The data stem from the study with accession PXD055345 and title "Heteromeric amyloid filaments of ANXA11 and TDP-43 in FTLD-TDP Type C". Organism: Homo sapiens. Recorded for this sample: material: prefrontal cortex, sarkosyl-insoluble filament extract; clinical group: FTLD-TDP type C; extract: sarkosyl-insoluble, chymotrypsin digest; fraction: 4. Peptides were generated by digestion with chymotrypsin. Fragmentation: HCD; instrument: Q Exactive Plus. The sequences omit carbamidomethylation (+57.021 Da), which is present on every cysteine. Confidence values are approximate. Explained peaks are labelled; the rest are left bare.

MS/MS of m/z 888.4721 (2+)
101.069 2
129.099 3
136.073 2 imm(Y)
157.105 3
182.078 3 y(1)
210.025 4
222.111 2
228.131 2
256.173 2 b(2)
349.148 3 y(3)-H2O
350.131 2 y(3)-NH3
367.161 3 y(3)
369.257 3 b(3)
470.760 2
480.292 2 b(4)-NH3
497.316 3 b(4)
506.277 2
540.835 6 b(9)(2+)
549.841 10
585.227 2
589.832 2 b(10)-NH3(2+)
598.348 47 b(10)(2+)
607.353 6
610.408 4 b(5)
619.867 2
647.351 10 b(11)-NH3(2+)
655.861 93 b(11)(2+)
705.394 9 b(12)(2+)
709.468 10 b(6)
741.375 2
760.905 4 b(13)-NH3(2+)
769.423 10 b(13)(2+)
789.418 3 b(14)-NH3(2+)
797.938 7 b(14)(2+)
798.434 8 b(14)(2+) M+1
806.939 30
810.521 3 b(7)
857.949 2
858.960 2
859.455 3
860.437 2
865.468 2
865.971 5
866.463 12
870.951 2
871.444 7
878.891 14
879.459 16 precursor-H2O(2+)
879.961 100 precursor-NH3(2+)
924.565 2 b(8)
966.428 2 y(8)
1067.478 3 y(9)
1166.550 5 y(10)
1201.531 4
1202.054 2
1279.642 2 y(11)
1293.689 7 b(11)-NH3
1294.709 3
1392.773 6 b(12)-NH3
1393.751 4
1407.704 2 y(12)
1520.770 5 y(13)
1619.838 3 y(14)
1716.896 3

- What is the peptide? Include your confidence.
  1) RVLQIVTNRDDVQGY - secure

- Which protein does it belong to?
  AP-2 complex subunit alpha-1 (AP2A1, O95782), residues 464 to 478.

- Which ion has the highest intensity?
  m/z 879.961 is assigned as precursor-NH3(2+), that is, the whole peptide after loss of ammonia.

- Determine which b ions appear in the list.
  b2, b3, b4, b5, b6, b7, b8, b9, b10, b11, b12, b13 and b14.